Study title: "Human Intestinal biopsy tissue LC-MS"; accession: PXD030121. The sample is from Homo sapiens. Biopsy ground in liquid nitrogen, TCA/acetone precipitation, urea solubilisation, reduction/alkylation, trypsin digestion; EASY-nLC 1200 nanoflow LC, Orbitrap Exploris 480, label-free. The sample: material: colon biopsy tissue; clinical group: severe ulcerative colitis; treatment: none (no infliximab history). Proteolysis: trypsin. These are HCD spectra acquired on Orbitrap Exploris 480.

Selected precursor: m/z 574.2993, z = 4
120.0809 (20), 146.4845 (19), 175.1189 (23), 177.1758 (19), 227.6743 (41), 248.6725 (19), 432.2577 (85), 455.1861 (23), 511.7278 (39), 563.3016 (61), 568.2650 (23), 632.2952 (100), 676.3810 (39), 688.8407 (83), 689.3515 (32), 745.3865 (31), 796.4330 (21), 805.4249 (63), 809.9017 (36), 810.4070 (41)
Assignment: DRNEPC(+57.02)HIIQILEIMSAVR, probability 99%
Modified residues: carbamidomethylation on C6; Chemical formula: C97H164N30O30S2; Calculated mass: 2293.1671 Da; Error: +0.4 ppm; Matched intensity: 79%; Backbone bonds with an ion: 10 of 18; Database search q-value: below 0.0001; Measured neutral mass: 2293.168 Da; Stretches of unproven order: D1-H7, S16-V18
Peak annotations:
632.2952: b_10++
432.2577: y_4
688.8407: b_11++
805.4249: y_7
563.3016: y_5
810.4070: b_13++ M+1
676.3810: y_6
511.7278: b_8++
809.9017: b_13++
745.3865: b_12++
568.2650: b_9++
175.1189: y_1
455.1861: b_7++